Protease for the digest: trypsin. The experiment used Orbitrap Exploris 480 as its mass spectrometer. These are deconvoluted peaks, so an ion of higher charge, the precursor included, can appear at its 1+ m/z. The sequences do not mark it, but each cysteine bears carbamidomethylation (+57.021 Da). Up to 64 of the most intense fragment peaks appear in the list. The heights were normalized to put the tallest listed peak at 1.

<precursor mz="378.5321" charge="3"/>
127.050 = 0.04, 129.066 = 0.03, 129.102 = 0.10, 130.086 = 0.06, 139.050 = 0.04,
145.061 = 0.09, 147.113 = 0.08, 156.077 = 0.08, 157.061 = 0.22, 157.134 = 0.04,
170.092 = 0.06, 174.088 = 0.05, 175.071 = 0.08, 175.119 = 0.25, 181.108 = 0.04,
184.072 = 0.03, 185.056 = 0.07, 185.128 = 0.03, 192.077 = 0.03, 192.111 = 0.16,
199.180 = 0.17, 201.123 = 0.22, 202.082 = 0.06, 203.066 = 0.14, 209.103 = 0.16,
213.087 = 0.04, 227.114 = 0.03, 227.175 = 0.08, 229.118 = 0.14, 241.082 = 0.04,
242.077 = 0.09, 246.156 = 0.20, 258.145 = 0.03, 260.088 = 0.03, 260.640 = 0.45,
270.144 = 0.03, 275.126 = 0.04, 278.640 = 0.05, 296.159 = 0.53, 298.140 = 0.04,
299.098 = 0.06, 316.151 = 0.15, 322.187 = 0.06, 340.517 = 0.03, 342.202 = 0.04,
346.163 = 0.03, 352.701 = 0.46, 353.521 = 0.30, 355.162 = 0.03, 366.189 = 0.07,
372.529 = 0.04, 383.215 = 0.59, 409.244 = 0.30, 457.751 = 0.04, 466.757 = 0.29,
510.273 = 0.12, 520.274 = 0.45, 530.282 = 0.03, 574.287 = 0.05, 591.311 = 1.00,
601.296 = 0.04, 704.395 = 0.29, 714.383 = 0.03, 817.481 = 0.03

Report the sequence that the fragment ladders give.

In neutral form, the 3+ precursor at m/z 378.5321 has a mass of 1132.574 Da.

y series, C-terminal residue first, counted from water plus a proton (19.018):
y1 175.119: +156.101 = R
y2 246.156: +71.037 = A
y3 383.215: +137.059 = H
y4 520.274: +137.059 = H
y5 591.311: +71.037 = A
y6 704.395: +113.084 = L/I
y7 817.481: +113.086 = L/I
From the last y ion to the intact peptide (MH+): 316.10 = a gap that this step does not resolve

The steps fix [316.10 Da]LLAHHAR, where a mass stands for residues that they leave open. Mass does not tell L from I, so L stands for either.

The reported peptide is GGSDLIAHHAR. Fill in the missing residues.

Gap 316.10 -> GGSD (316.102)
The whole peptide comes to 1132.574 Da, against 1132.574 measured.

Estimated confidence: confident
Ions assigned:
127.05,int. GS-H2O
145.06,int. GS
157.13,int. IA-CO
174.09,a3
175.07,int. SD-CO
175.12,y1
181.11,int. AH-CO
184.07,b3-H2O
185.06,int. SD-H2O
185.13,int. IA
192.11,y3^2
199.18,int. LI-CO
201.12,int. DL-CO
202.08,b3
203.07,int. SD
209.10,int. AH
227.18,int. LI
229.12,int. DL
242.08,int. GSD-H2O
246.16,y2
260.09,int. GSD
260.64,y4^2
275.13,int. HH
296.16,y5^2
298.14,int. SDL-H2O
299.10,b4-H2O
316.15,int. SDL
322.19,int. IAH
340.52,y9^3
342.20,int. DLI
346.16,int. AHH
352.70,y6^2
366.19,y3-NH3
372.53,parent-H2O^3
383.22,y3
409.24,y7^2
457.75,y8-H2O^2
466.76,y8^2
510.27,y9^2
520.27,y4
574.29,y5-NH3
591.31,y5
704.40,y6
817.48,y7